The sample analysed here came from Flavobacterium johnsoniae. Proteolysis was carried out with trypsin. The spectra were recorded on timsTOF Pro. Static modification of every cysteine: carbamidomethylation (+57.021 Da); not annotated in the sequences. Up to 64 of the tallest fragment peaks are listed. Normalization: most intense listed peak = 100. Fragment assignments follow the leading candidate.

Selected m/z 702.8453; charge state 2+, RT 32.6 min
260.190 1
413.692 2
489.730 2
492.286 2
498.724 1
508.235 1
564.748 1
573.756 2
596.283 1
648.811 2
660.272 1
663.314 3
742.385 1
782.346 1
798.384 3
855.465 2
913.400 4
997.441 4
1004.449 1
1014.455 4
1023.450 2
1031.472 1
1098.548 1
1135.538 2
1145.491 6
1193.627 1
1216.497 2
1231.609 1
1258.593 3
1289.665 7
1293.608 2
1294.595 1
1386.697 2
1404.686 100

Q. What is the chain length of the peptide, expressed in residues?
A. 11 residues in total.

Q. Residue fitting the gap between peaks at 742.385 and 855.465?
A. The step is 113.080; leucine or isoleucine (L/I) has residue mass 113.084 and matches it.

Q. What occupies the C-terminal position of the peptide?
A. K = lysine.

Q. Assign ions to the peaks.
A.
492.286 → y4
742.385 → y6 +YS
855.465 → y7 +L
1289.665 → y10 +RDY
663.314 → b5
413.692 → b6++ +Y
913.400 → b7 +S
1014.455 → b8 +T
1145.491 → b9 +M
1258.593 → b10 +I
997.441 → b8-NH3
498.724 → b8-H2O++
564.748 → b9-NH3++
1404.686 → precursor

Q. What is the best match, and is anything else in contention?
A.
- DRDYLYSTMIK (0.99)